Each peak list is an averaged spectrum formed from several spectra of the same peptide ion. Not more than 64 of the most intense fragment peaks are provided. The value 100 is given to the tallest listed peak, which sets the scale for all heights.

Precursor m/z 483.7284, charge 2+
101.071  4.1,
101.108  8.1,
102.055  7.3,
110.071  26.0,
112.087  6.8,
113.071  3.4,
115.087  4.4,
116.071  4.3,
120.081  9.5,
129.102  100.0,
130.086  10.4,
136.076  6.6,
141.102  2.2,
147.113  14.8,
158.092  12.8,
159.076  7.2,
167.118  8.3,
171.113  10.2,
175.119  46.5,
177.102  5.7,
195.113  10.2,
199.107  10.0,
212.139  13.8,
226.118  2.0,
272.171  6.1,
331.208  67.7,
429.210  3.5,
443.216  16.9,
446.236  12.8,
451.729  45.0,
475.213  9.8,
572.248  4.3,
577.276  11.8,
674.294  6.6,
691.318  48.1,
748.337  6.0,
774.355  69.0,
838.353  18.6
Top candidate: KM[+15.9949]NMDGVR
Certainty: secure, 99%
Theoretical neutral mass: 965.4423 Da
Intensity explained: 58%
Bond coverage: 6 of 7
Residues whose order the peaks leave open: G6-V7
Interpreted peaks: 774.355 is y7-CH4SO | 331.208 is y3 | 691.318 is y6 | 175.119 is y1 | 451.729 is parent-CH4SO++ | 838.353 is y7 | 212.139 is b2-CH4SO | 158.092 is y1-NH3 | 446.236 is y4 | 577.276 is y5 | 475.213 is parent-NH3++ | 101.108 is a1 | 112.087 is immonium R-NH3 | 674.294 is y6-NH3 | 572.248 is b5-CH4SO | 429.210 is y4-NH3

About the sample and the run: Derived from Escherichia coli. Fragment ions were generated by HCD.